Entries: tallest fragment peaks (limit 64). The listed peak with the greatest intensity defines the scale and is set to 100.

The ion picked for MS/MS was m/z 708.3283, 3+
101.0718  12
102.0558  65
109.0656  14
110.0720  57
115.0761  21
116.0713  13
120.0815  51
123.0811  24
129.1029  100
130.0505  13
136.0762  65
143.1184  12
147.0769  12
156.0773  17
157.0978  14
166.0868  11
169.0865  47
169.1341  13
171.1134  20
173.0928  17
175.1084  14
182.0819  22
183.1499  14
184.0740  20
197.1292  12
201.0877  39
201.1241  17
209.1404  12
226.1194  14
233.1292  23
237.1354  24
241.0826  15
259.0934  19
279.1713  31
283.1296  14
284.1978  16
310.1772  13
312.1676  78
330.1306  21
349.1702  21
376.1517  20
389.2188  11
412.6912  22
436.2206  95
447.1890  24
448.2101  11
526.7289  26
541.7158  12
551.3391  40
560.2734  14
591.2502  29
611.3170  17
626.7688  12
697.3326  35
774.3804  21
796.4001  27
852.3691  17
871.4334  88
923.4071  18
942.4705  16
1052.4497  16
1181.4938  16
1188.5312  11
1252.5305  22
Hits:
* VGDGRM(ox)GYAEEAPYDAIHVG [confident]
PTMs: oxidation on M6
Formula: C91H135N25O32S
Calculated monoisotopic mass: 2121.9426 Da
Matched intensity: 63%
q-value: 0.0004
Source protein: Protein-L-isoaspartate(D-aspartate) O-methyltransferase (Pcmt1, P23506)
Position in protein: 140-159
Measured neutral mass: 2121.963 Da
Explained peaks: 102.0558 -> Imm-E, 110.0720 -> Imm-H, 129.1029 -> a2+, 136.0762 -> Imm-Y, 157.0978 -> b2+, 173.0928 -> int. AE-CO, 175.1084 -> y2+, 201.0877 -> int. AE, 209.1404 -> int. HV-CO, 237.1354 -> int. HV, 241.0826 -> int. EE-H2O, 259.0934 -> int. EE, 312.1676 -> y3+, 330.1306 -> int. AEE, 376.1517 -> int. PYD, 436.2206 -> y8++, 447.1890 -> int. APYD, 526.7289 -> b10++, 560.2734 -> int. PYDAI, 591.2502 -> b11++, 611.3170 -> y6+, 626.7688 -> b12++, 697.3326 -> int. PYDAIH, 774.3804 -> y7+, 852.3691 -> b8+, 871.4334 -> y8+, 923.4071 -> b9+, 942.4705 -> y9+, 1052.4497 -> b10+, 1181.4938 -> b11+, 1188.5312 -> b12-CH4SO+, 1252.5305 -> b12+

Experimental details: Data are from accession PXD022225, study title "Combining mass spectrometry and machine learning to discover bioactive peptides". The sample was obtained from Mus musculus. Experimental condition: material: brain; strain: C57BL/KS; genotype: Lepr db/+; health: lean control; time: age 15 weeks. Protease: none. Frag. method: HCD.